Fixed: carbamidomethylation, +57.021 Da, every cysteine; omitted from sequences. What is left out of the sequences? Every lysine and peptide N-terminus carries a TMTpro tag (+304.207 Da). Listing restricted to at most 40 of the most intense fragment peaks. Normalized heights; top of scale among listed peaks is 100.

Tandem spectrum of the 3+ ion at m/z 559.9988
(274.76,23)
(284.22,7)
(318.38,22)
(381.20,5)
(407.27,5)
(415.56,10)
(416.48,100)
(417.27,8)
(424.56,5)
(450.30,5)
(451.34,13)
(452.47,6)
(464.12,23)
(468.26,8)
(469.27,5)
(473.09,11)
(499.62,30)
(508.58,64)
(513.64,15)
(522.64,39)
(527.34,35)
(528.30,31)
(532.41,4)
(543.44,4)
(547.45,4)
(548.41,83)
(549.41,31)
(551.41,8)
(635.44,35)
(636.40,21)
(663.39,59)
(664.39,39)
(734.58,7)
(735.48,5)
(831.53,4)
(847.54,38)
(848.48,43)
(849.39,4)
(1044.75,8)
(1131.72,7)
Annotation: 451.34 is y1 +K; 548.41 is y2 +P; 274.76 is y2^2; 635.44 is y3 +S; 318.38 is y3^2; 734.58 is y4 +V; 831.53 is y5 +P; 416.48 is y5^2; 508.58 is y7^2 +PS; 532.41 is b3 +AVG; 663.39 is b4 +M; 847.54 is b6 +PS; 424.56 is b6^2; 473.09 is b7^2 +P; 522.64 is b8^2 +V; 407.27 is y5-H2O^2; 464.12 is b7-H2O^2; 513.64 is b8-H2O^2; 452.47 is y1 isotope; 549.41 is y2 isotope
Match: AVGMPSPVSPK - secure, 99%
PTMs: only the fixed ones; Formula: C63[13C]14H130N14[15N]4O20S; Theoretical neutral mass: 1676.9781 Da; Precursor error: -2.1 ppm; Intensity explained: 67%; Backbone bonds with an ion: 7 of 10; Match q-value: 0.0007; Residues the ladder does not order: A1-G3, P5-S6

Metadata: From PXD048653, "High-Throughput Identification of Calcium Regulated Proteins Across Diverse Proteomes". The sample is from Homo sapiens. The sample: strain: HEK293T; material: cell lysate, soluble fraction after heating; treatment: thermal gradient 42-62 °C (PISA); fraction: 2. Cleaved with trypsin. The measurements used Orbitrap Eclipse as the mass spectrometer and CID for fragmentation. Fragment tolerance: 0.5 m/z.